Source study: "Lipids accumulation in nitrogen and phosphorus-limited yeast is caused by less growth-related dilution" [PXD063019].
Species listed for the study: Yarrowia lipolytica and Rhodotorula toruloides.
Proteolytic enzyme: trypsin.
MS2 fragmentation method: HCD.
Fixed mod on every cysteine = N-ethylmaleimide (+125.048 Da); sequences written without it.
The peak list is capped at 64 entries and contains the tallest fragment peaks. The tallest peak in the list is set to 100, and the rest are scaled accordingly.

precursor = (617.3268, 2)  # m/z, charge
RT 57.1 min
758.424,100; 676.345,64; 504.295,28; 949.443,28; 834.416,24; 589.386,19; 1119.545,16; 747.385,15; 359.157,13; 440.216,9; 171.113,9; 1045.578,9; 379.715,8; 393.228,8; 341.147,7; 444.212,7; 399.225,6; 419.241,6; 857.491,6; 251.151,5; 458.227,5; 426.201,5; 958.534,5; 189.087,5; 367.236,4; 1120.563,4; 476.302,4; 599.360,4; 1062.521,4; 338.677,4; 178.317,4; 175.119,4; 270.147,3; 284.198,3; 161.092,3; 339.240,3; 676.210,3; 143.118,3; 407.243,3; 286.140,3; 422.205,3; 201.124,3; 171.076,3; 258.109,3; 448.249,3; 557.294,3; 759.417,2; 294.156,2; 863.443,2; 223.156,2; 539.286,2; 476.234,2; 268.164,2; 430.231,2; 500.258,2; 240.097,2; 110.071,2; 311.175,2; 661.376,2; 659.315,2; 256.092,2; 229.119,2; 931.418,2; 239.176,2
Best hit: TSSTVPLEPFR
Confidence: very high
Also possible: none close
Elemental formula: C55H88N14O18
Calculated mass: 1232.6401 Da
Precursor mass error: -0.9 ppm
Bond coverage: 7 of 10
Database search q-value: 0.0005
Residues whose order the peaks leave open: T1-S2, L7-E8, P9-F10
Peak identities: a2 at 161.09; b2-H2O at 171.08; y1 at 175.12; b2 at 189.09; b3-H2O at 258.11; b4-H2O at 359.16; y6(2+) at 379.72; y3 at 419.24; b5-H2O at 458.23; b5 at 476.23; y5 at 661.38; y6 at 758.42; y7 at 857.49; y8 at 958.53; y9 at 1045.58
Likely interfering peptide: IGLDSAPADFAR, charge 2, m/z 616.82; its peaks: b2 at 171.11; b3 at 284.20; y3 at 393.23; b4 at 399.23; b6 at 557.29; y6 at 676.35; y7 at 747.39; y8 at 834.42; y9 at 949.44; y10 at 1062.52; y11 at 1119.55